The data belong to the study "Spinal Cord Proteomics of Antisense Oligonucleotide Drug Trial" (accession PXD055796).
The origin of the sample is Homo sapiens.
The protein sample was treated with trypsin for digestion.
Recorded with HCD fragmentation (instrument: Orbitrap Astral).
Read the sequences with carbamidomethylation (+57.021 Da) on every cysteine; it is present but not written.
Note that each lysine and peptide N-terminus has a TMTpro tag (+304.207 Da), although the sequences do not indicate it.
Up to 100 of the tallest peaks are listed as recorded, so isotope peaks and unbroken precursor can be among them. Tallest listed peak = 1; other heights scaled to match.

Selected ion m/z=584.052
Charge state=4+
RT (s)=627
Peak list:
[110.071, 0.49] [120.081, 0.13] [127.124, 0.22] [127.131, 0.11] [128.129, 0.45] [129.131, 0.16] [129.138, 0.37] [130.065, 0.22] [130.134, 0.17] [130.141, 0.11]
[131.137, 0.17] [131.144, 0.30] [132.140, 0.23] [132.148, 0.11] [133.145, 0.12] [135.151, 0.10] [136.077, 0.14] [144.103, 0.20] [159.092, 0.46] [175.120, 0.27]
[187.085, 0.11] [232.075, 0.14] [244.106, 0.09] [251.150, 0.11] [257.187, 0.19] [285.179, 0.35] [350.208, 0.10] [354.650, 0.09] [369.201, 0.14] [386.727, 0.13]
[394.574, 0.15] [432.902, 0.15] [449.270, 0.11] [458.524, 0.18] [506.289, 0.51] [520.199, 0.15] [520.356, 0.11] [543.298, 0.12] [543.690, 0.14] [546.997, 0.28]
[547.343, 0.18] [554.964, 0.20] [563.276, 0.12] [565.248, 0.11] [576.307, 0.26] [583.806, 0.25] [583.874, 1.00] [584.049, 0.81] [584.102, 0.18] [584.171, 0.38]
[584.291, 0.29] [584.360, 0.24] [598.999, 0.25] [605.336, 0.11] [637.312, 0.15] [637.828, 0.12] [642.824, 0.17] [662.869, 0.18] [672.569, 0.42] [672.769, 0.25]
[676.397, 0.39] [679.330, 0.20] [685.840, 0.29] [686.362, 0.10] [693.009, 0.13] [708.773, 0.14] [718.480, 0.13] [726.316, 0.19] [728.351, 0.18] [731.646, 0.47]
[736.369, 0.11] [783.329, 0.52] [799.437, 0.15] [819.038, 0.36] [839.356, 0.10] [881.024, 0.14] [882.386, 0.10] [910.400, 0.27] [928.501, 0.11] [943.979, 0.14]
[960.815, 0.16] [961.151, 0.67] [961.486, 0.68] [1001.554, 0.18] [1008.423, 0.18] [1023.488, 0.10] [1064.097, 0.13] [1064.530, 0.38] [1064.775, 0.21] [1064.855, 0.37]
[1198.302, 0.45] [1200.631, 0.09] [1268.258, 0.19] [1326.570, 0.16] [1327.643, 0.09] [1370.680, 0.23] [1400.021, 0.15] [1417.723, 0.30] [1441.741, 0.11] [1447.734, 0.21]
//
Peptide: SNLGWTPLHLACYFGHR
Est. probability: 99%
Chemical formula: C101[13C]7H158N28[15N]2O26S | Monoisotopic mass: 2332.1860 Da | Intensity explained: 29% | Neutral mass: 2332.179 Da | Stretches of unproven order: S1-N2, L3-G4, L8-H9, Y13-F14, G15-H16
Ion assignments: 110.071 [imm(H)], 120.081 [imm(F)], 127.124 [tag reporter], 127.131 [tag reporter], 128.129 [tag reporter], 129.131 [tag reporter], 129.138 [tag reporter], 130.134 [tag reporter], 130.141 [tag reporter], 131.137 [tag reporter], 131.144 [tag reporter], 132.140 [tag reporter], 132.148 [tag reporter], 133.145 [tag reporter], 135.151 [tag reporter], 136.077 [imm(Y)], 159.092 [imm(W)], 175.120 [y1], 369.201 [y3], 506.289 [b2], 637.312 [y10^2+], 676.397 [b4], 679.330 [y5], 685.840 [y11^2+], 736.369 [y12^2+], 839.356 [y6], 910.400 [y7], 1023.488 [y8], 1370.680 [y11]